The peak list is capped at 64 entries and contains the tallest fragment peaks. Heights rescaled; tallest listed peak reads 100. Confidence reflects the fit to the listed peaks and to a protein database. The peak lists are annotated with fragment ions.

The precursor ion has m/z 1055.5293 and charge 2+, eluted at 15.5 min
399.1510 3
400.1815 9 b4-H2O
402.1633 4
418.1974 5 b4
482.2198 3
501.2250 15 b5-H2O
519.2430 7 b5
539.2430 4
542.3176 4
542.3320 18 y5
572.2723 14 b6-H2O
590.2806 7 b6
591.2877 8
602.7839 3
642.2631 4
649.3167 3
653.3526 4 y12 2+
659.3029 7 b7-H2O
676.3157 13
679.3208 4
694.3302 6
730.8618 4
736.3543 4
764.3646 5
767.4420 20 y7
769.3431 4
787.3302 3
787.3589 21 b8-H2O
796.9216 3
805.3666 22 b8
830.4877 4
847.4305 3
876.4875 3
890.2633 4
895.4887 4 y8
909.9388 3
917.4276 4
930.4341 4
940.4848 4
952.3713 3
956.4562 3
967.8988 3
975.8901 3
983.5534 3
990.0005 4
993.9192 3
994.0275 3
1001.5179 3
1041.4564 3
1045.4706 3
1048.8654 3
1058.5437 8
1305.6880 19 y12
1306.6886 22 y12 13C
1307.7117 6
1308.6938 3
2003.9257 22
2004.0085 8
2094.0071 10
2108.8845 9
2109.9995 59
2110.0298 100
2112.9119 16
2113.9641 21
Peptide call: (+57.02)-SSSVTASQPPESQPQPGLQK [40%]

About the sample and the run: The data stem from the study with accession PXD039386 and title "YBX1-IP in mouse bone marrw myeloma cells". The sample was obtained from Mus musculus. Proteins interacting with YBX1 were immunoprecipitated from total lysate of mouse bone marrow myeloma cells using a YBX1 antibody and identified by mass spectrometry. The proteins underwent trypsin digestion. Data were collected with CID fragmentation on Q Exactive HF.